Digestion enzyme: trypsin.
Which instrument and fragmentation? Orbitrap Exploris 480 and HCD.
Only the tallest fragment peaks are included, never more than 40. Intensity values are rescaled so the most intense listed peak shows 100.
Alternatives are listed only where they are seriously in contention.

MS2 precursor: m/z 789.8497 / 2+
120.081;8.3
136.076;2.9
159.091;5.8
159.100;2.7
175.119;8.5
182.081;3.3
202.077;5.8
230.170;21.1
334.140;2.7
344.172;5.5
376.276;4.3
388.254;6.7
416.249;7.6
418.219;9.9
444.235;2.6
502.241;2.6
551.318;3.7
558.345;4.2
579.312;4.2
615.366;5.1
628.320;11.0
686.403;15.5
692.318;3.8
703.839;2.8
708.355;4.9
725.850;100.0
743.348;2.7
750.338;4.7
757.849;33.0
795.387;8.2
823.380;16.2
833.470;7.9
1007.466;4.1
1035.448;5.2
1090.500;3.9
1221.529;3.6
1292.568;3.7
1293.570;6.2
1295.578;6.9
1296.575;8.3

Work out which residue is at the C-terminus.
R, arginine.

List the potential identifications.
1. [+229.1629]-WYEDM[+15.9949]TM[+15.9949]WR, probability 99%

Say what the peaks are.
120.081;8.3 none
136.076;2.9 immonium Y
159.091;5.8 immonium W
159.100;2.7 none
175.119;8.5 y1
182.081;3.3 none
202.077;5.8 none
230.170;21.1 cleaved tag
334.140;2.7 none
344.172;5.5 y2-NH3
376.276;4.3 none
388.254;6.7 a1
416.249;7.6 b1
418.219;9.9 none
444.235;2.6 y3-CH4SO
502.241;2.6 none
551.318;3.7 a2
558.345;4.2 none
579.312;4.2 b2
615.366;5.1 none
628.320;11.0 none
686.403;15.5 none
692.318;3.8 y5-CH4SO
703.839;2.8 none
708.355;4.9 b3
725.850;100.0 none
743.348;2.7 none
750.338;4.7 none
757.849;33.0 precursor-CH4SO++
795.387;8.2 a4
823.380;16.2 b4
833.470;7.9 none
1007.466;4.1 b6-CH4SO
1035.448;5.2 none
1090.500;3.9 none
1221.529;3.6 none
1292.568;3.7 none
1293.570;6.2 none
1295.578;6.9 none
1296.575;8.3 none

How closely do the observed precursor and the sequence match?
The computed m/z is 789.8496; the error is therefore +0.2 ppm.

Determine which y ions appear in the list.
y1.

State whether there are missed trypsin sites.
Count: 0.